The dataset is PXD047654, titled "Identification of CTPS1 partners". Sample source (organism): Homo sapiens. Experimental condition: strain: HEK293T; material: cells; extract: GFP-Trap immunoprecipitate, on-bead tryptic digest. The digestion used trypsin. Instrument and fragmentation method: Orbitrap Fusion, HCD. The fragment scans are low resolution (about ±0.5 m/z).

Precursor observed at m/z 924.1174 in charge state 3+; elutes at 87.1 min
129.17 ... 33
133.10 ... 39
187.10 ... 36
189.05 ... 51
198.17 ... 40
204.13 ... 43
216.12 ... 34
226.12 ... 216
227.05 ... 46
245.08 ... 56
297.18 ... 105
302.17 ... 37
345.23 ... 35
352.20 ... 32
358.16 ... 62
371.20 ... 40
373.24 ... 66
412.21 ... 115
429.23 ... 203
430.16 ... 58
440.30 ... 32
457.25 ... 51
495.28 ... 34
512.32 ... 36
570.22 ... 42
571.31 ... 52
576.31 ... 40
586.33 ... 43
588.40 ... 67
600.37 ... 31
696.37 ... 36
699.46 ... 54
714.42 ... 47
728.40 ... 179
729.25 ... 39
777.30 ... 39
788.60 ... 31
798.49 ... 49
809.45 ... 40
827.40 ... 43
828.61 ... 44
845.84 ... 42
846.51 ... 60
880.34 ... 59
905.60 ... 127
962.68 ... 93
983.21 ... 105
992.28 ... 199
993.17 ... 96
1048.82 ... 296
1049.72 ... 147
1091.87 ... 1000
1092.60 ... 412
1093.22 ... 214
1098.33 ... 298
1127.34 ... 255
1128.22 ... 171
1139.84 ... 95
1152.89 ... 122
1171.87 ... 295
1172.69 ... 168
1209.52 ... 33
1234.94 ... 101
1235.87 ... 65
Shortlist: {"EDLLDQLKQEGQVGHYELVM(ox)PQAN": "99%"}
Modified residues: oxidation on M20; Chemical formula: C119H188N32O42S; Monoisotopic mass: 2769.3280 Da; Precursor error: +0.9 ppm; Bond coverage: 13 of 23; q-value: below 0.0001; Protein: NF-kappa-B-repressing factor (NKRF, O15226); Protein positions: 667-690; Species: Homo sapiens
Fragment annotation:
y1 133.10
y2-NH3 187.10
y2 204.13
b2 245.08
b3 358.16
y4-NH3 412.21
y4 429.23
y4 isotope 430.16
y5 576.31
b5 586.33
b6-H2O 696.37
b6 714.42
b14 2+ 777.30
y7 788.60
b7-H2O 809.45
b7 827.40
b15 2+ 845.84
b17-H2O 2+ 983.21
b17 2+ 992.28
b18 2+ 1048.82
y19 2+ 1092.60
b19 2+ 1098.33
b20 2+ 1171.87